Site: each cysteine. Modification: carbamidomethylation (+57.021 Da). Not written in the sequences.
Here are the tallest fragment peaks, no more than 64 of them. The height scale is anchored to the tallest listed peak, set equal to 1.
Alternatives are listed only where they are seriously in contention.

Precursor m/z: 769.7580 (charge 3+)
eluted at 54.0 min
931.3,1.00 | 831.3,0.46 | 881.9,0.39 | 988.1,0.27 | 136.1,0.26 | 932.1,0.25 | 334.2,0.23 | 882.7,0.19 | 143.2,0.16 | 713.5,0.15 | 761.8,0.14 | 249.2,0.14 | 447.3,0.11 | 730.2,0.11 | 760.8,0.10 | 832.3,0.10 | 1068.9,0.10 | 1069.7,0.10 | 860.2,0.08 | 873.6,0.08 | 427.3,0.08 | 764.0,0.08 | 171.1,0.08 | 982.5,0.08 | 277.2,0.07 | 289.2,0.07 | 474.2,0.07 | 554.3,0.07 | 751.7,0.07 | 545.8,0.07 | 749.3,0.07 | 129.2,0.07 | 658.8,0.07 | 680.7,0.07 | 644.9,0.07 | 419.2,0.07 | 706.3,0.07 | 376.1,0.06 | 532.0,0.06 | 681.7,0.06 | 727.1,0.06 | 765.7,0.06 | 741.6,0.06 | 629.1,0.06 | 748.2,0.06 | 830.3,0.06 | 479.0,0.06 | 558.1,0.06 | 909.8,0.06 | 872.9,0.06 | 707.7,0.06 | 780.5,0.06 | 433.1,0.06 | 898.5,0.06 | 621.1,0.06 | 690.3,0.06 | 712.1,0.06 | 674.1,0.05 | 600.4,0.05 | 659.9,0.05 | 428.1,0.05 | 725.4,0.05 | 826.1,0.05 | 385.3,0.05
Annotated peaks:
y6 474.2
y15^2 725.4
y17^2 +PN 831.3
y19^2 +VT 931.3
y21^2 +YI 1068.9
y21^3 713.5
b2 +AV 171.1
b3 +Y 334.2
b4 +I 447.3
b9-17 898.5
a2 143.2
y13^3 or y10-18^2 427.3
y18^2 or b16^2 881.9
prec-18^3 764.0
Y immonium 136.1
Best candidate: AVYIVTPNGLHRDNVLAAAGAGK
Match probability: 90%
Mods: none | Monoisotopic mass: 2306.2495 Da | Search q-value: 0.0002

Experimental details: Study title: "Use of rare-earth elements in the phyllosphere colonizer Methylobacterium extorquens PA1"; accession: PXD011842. The sample under study is from Methylorubrum extorquens PA1. Sample conditions: strain: PA1; material: bacterial cells; setting: in planta (Arabidopsis thaliana phyllosphere). Digestion: trypsin. Fragmentation by HCD; spectra measured on Orbitrap Fusion. Fragments were measured at unit resolution, so match them within 0.5 m/z.